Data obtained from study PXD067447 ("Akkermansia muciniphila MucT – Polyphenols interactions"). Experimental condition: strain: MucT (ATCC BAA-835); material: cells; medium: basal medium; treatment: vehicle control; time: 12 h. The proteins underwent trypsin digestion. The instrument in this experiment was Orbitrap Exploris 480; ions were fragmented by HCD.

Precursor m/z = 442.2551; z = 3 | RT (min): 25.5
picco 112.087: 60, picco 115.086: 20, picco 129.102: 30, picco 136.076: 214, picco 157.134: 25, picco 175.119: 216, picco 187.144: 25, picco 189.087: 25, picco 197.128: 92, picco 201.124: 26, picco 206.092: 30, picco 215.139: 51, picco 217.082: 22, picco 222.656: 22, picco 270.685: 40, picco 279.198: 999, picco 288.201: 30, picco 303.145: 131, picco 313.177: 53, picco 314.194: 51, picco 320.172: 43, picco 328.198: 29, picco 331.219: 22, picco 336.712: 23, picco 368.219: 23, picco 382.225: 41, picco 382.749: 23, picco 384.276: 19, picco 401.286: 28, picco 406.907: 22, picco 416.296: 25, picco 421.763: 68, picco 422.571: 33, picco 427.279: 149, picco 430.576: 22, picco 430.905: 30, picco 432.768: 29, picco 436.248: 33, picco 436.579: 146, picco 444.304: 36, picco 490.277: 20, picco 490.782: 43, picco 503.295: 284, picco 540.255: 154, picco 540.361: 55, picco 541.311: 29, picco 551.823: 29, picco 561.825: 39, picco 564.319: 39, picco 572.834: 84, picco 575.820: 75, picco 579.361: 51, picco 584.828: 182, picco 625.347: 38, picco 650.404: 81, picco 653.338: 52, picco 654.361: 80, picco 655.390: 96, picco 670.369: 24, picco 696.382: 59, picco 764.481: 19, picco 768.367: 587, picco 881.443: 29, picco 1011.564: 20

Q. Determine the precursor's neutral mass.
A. Using (m/z − 1.00728) × 3, the mass is 1323.743 Da.

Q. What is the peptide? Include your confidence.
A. YRYGIDLLRR
P(correct): 99%
Runners-up: none in contention

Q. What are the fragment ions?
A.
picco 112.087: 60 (imm(R-NH3)), picco 115.086: 20 (?), picco 129.102: 30 (?), picco 136.076: 214 (imm(Y)), picco 157.134: 25 (?), picco 175.119: 216 (y1), picco 187.144: 25 (?), picco 189.087: 25 (?), picco 197.128: 92 (?), picco 201.124: 26 (?), picco 206.092: 30 (?), picco 215.139: 51 (?), picco 217.082: 22 (?), picco 222.656: 22 (y3 2+), picco 270.685: 40 (y4-NH3 2+), picco 279.198: 999 (y4 2+), picco 288.201: 30 (?), picco 303.145: 131 (b2-NH3), picco 313.177: 53 (?), picco 314.194: 51 (y2-NH3), picco 320.172: 43 (b2), picco 328.198: 29 (y5-NH3 2+), picco 331.219: 22 (y2), picco 336.712: 23 (y5 2+), picco 368.219: 23 (?), picco 382.225: 41 (?), picco 382.749: 23 (?), picco 384.276: 19 (?), picco 401.286: 28 (?), picco 406.907: 22 (?), picco 416.296: 25 (?), picco 421.763: 68 (y7 2+), picco 422.571: 33 (?), picco 427.279: 149 (y3-NH3), picco 430.576: 22 (?), picco 430.905: 30 (?), picco 432.768: 29 (?), picco 436.248: 33 (parent-H2O 3+), picco 436.579: 146 (parent-NH3 3+), picco 444.304: 36 (y3), picco 490.277: 20 (int RYGI), picco 490.782: 43 (?), picco 503.295: 284 (y8 2+), picco 540.255: 154 (b4), picco 540.361: 55 (y4-NH3), picco 541.311: 29 (?), picco 551.823: 29 (?), picco 561.825: 39 (?), picco 564.319: 39 (?), picco 572.834: 84 (y9-NH3 2+), picco 575.820: 75 (b9 2+), picco 579.361: 51 (?), picco 584.828: 182 (?), picco 625.347: 38 (a5), picco 650.404: 81 (?), picco 653.338: 52 (b5), picco 654.361: 80 (?), picco 655.390: 96 (y5-NH3), picco 670.369: 24 (?), picco 696.382: 59 (?), picco 764.481: 19 (?), picco 768.367: 587 (b6), picco 881.443: 29 (b7), picco 1011.564: 20 (?)

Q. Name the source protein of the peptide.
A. RNA polymerase, sigma-24 subunit, ECF subfamily (Amuc_1842, B2UN48), residues 186 to 195.

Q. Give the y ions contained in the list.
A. y1, y2, y3, y4, y5, y7 and y8.